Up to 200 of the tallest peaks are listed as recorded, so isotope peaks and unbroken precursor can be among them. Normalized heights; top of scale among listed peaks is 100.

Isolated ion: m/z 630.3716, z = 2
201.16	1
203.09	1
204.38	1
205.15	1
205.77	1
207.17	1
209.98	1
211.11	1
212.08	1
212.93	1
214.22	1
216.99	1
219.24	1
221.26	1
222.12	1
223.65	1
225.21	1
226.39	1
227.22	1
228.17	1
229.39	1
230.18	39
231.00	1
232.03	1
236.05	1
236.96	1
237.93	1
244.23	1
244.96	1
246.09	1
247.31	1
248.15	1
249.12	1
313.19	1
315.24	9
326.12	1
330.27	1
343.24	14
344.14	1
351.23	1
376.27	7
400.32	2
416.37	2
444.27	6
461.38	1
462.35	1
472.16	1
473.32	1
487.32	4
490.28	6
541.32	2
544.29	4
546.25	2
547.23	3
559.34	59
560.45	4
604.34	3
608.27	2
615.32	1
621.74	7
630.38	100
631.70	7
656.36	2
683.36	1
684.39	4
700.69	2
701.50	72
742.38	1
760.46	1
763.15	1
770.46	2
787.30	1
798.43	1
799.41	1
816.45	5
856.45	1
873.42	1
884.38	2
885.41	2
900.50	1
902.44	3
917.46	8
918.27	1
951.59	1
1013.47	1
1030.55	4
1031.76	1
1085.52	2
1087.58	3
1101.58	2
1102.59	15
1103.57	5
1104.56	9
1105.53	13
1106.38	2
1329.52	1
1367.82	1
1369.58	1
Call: [+229.1629]-LTDPNNK[+229.1629] (confidence 99%)
Calculated mass: 1258.7287 Da | Precursor error: -0.0 ppm | Intensity explained: 45% | Cleavages seen: 6 of 6 | Protein: Sucrase-isomaltase, intestinal (Sis, F8VQM5) | Residues: 152-158 | Species: Mus musculus | Residues the ladder does not order: none
Interpreted peaks: [(315.24, "a1"), (343.24, "b1"), (376.27, "y1"), (416.37, "a2"), (444.27, "b2"), (490.28, "y2"), (541.32, "b3-H2O"), (559.34, "b3"), (560.45, "b3 13C"), (604.34, "y3"), (656.36, "b4"), (684.39, "y4-NH3"), (701.50, "y4"), (770.46, "b5"), (816.45, "y5"), (884.38, "b6"), (917.46, "y6"), (918.27, "y6 13C")]

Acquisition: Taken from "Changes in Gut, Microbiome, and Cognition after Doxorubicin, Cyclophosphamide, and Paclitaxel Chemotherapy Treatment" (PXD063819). Source species: Mus musculus. Proteins were proteolysed with trypsin. The data come from Orbitrap Eclipse. The fragment scans are low resolution (about ±0.5 m/z).